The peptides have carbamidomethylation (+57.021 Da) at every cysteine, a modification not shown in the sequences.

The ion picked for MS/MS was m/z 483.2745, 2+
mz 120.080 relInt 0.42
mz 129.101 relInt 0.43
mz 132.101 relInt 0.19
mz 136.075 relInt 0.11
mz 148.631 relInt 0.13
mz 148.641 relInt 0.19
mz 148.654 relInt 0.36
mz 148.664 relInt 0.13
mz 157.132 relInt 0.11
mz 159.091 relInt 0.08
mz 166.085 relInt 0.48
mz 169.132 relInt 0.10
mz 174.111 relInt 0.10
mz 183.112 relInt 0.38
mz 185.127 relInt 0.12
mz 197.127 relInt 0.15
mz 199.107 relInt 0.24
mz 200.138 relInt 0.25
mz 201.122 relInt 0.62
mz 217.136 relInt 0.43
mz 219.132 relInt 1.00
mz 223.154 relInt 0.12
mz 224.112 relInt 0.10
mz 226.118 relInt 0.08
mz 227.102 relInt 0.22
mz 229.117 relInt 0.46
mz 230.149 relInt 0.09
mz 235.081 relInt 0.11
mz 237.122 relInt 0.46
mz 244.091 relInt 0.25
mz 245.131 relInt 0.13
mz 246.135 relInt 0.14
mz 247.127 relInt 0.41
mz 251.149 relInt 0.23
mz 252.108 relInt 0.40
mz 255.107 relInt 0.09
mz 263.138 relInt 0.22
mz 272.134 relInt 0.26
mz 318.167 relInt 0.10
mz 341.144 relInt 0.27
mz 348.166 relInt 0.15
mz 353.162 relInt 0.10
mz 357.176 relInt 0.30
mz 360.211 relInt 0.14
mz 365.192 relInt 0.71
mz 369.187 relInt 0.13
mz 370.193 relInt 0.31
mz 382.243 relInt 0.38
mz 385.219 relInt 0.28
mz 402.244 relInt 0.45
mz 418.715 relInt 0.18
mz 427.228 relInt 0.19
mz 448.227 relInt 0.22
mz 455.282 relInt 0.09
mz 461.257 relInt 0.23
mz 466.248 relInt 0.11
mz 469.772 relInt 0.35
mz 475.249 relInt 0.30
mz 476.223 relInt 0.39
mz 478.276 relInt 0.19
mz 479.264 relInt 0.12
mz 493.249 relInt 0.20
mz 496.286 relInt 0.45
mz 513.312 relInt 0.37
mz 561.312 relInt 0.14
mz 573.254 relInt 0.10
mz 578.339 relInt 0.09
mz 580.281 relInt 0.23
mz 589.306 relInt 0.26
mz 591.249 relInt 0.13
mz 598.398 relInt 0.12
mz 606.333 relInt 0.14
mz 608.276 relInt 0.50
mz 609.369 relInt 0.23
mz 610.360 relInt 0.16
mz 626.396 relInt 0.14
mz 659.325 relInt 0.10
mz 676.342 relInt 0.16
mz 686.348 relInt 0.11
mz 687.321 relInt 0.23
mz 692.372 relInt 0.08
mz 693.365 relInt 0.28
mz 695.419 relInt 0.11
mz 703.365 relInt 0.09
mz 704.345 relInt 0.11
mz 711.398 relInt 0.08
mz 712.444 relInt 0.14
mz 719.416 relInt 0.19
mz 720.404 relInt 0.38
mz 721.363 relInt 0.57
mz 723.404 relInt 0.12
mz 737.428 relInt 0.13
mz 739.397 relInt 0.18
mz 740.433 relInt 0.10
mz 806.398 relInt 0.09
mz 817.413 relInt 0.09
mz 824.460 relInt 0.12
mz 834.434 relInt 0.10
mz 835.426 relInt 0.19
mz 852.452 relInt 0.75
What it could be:
- LDQLNHIL (0.99)
Modifications: none; Elemental formula: C43H72N12O13; Calculated monoisotopic mass: 964.5342 Da; Share of listed intensity explained: 27%; Backbone bonds with an ion: 7 of 7; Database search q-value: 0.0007; Observed mass: 964.534 Da; Residues whose order the peaks leave open: none
Assignments: 132.101 [y1]; 382.243 [y3]; 496.286 [y4]; 609.369 [y5]; 737.428 [y6]; 852.452 [y7]; 229.117 [b2]; 357.176 [b3]; 721.363 [b6]; 478.276 [y4-H2O]; 479.264 [y4-NH3]; 720.404 [y6-NH3]; 835.426 [y7-NH3]; 817.413 [b7-NH3]; 201.122 [a2]; 693.365 [a6]; 365.192 [int(LNH)]; 493.249 [int(QLNH)]

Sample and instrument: organism=Homo sapiens. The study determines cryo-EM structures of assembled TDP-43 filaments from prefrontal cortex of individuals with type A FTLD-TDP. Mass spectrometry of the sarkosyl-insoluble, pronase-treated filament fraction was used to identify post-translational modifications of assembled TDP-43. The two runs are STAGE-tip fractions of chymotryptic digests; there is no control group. Cleavage enzyme: chymotrypsin. Spectra were recorded on Orbitrap Eclipse using HCD fragmentation.